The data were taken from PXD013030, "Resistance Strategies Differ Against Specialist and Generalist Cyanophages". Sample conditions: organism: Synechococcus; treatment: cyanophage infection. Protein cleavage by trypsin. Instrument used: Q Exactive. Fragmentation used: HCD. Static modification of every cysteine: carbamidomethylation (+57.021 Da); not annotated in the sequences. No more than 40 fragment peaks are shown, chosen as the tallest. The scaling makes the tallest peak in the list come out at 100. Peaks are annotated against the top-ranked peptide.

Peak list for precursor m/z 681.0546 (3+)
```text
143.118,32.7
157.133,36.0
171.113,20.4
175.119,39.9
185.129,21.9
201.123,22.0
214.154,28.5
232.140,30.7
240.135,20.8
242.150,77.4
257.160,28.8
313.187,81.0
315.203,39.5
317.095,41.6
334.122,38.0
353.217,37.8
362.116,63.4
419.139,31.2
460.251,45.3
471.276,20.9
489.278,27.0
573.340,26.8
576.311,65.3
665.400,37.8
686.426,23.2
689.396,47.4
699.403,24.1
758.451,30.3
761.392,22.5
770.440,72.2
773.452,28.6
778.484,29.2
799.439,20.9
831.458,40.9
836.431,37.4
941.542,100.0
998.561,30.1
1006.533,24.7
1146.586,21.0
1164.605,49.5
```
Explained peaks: 175.119: y1, 232.140: y2, 489.278: y5, 576.311: y6, 689.396: y7, 836.431: y8, 1006.533: y10, 1164.605: y12, 242.150: b2, 313.187: b3, 665.400: b7, 778.484: b8, 1146.586: y12-H2O, 799.439: y17-H2O++, 214.154: a2, 143.118: internal GL-CO, 157.133: internal AL-CO, 171.113: internal GL, 185.129: internal AL, 201.123: internal IS, 240.135: internal PAA, 353.217: internal ALPA
Call: IQALPAALVGTGLM[Oxidation]ISSAVGR
Estimated probability: 0.99
Elemental formula: C89H157N25O27S
Precursor error: +0.9 ppm
Observed mass: 2040.142 Da